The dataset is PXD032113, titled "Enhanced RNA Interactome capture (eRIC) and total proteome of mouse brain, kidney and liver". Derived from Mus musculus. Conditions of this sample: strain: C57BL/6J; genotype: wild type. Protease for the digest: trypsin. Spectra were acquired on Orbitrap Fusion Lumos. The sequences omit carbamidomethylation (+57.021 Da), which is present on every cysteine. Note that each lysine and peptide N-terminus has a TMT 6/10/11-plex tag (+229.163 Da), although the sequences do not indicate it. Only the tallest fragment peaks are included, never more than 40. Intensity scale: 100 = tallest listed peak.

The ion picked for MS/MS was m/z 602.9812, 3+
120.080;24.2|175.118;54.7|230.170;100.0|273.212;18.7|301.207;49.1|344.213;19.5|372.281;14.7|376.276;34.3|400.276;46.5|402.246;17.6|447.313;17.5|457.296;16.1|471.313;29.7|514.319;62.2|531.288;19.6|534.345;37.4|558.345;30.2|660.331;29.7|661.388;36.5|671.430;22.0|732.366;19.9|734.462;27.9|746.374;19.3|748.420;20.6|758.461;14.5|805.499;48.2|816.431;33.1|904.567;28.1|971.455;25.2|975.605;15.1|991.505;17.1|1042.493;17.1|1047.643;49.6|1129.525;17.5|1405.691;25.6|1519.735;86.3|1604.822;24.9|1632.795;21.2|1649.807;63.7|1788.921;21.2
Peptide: NLGFSAGDREENIR
Confidence: 99%
Mods: only the fixed ones | Chemical formula: C73[13C]4H124N23[15N]O26 | Calculated monoisotopic mass: 1805.9223 Da | Precursor mass error: -0.3 ppm | Bond coverage: 11 of 13 | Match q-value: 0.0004 | Neutral mass: 1805.922 Da | Order not fixed by the main ion series: A6-D8
Assignments:
intact tag 230.170
b(12) 1519.735
b(3) 514.319
y(1) 175.118
b(4) 661.388
y(6) 816.431
y(5) 660.331
b(11) 1405.691
y(8)-NH3 971.455
imm F 120.080
b(5) 748.420
y(13)++ 732.366
y(4) 531.288
b(1) 344.213
y(3) 402.246
y(10)-NH3 1129.525
y(9)-NH3 1042.493
b(8) 991.505
b(2) 457.296